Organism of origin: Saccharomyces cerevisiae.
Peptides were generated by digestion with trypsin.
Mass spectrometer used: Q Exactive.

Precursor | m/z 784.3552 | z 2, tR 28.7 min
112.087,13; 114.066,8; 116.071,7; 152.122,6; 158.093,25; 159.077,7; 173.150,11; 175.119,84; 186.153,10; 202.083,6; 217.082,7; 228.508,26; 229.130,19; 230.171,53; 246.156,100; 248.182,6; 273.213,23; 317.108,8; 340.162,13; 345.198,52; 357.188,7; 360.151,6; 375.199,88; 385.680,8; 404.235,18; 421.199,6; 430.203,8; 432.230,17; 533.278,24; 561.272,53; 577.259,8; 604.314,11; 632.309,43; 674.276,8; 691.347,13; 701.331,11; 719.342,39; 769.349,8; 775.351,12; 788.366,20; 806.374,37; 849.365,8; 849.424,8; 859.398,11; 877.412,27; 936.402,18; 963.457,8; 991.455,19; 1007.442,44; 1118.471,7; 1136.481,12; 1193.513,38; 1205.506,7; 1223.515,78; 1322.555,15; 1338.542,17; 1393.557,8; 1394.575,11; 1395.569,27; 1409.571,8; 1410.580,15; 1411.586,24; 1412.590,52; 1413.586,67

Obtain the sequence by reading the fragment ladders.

With m/z 784.3552 and charge 2+, the precursor has a neutral mass of 1566.696 Da.

The y series is read from the C-terminus and starts from water plus a proton (19.018):
y1 175.119: +156.101 = R
y2 246.156: +71.037 = A
y3 375.199: +129.043 = E
y5 577.259: +202.060 = possibly A + M, or D + S (order not shown)
y(n) 849.365: +272.106 = a gap of unknown composition
y(n) 936.402: +87.037 = S
y(n) 1007.442: +71.040 = A
y(n) 1136.481: +129.039 = E
y(n) 1223.515: +87.034 = S
MH+ minus the last y ion: 344.19 = D with the terminal +229.16

b series from the N-terminal end, starting value H+ (1.007):
b1 345.198: +344.191 = D with the terminal +229.16
b2 432.230: +87.032 = S
b3 561.272: +129.042 = E
b4 632.309: +71.037 = A
b5 719.342: +87.033 = S
b6 806.374: +87.032 = S
b7 877.412: +71.038 = A
b8 991.455: +114.043 = N
b10 1193.513: +202.058 = possibly A + M, or D + S (order not shown)
b11 1322.555: +129.042 = E
Step from the last b ion to MH+ less water: 227.14 = possibly A + R, or L/I + N, or Q + V (order not shown)

From these steps alone: (tmt)-DSEASSAN<202.058>EAR.

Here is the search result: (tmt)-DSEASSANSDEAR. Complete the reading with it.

202.058: SD, 202.059 by calculation
Whole peptide: calculated 1566.696 Da, measured 1566.696.

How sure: secure
Assigned peaks: y1 at 175.12; y2 at 246.16; y3 at 375.20; y5 at 577.26; y8 at 849.37; y9 at 936.40; y10 at 1007.44; y11 at 1136.48; y12 at 1223.52; b1 at 345.20; b2 at 432.23; b3 at 561.27; b4 at 632.31; b5 at 719.34; b6 at 806.37; b7 at 877.41; b8 at 991.46; b10 at 1193.51; b11 at 1322.56; y1-NH3 at 158.09; y2-NH3 at 229.13; y3-H2O at 357.19; y6-NH3 at 674.28; y11-H2O at 1118.47; y12-H2O at 1205.51; b5-H2O at 701.33; b6-H2O at 788.37; b7-H2O at 859.40; a2 at 404.24; a3 at 533.28; a4 at 604.31; a5 at 691.35; a8 at 963.46; precursor-H2O²⁺ at 775.35; internal AS at 159.08; internal NS at 202.08; internal SE at 217.08; internal NSD at 317.11; internal SSAN at 360.15; imm(R-NH3) at 112.09; intact tag at 230.17